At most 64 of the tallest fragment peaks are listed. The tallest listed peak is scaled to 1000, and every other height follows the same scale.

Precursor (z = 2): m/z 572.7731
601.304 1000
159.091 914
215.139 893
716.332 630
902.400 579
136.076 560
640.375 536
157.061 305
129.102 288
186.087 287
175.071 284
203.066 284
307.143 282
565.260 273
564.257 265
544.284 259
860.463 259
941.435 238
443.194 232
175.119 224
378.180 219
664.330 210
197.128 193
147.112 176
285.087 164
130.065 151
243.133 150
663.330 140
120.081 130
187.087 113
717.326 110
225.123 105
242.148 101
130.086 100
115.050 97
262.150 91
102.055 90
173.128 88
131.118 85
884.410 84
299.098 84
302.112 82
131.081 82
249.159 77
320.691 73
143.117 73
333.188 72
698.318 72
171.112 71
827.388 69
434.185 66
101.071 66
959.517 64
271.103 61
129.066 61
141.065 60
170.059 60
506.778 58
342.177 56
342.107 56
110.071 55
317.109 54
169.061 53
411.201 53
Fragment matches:
601.304	y6
159.091	imm W
215.139	a2
716.332	y7
902.400	y8
186.087	internal NA
564.257	p-NH3++
544.284	y5
443.194	y8-NH3++
175.119	y1
243.133	b2
225.123	b2-H2O
262.150	y2
102.055	a1
884.410	y8-H2O
302.112	internal WD
333.188	y3
698.318	b6
411.201	b3-H2O
Sequence: EIWDGPNASR - almost certain, 99%
PTMs: none
Mass error: +0.7 ppm
Intensity explained: 48%
Bonds covered: 8 of 9
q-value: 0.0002
Protein match: GDSL esterase/lipase (AXG93_3524s1180, A0A176WTA8)
Position in protein: 343-352
Residues whose order the peaks leave open: E1-I2

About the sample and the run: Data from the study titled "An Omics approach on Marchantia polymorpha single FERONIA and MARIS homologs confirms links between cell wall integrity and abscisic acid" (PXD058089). This one is from Marchantia polymorpha. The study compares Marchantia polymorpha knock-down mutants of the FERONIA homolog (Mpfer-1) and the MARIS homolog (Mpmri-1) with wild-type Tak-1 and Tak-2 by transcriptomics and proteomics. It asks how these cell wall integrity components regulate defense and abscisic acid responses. Recorded for this sample: run type: fraction series; material: thallus with rhizoids; pooled conditions: Tak-1, Tak-2, Mpfer-1, Mpmri-1; extract: strong cation exchange fractionation; fraction: SCX fraction 7. Protease used: trypsin. MS/MS on Q Exactive Plus, fragmentation by HCD.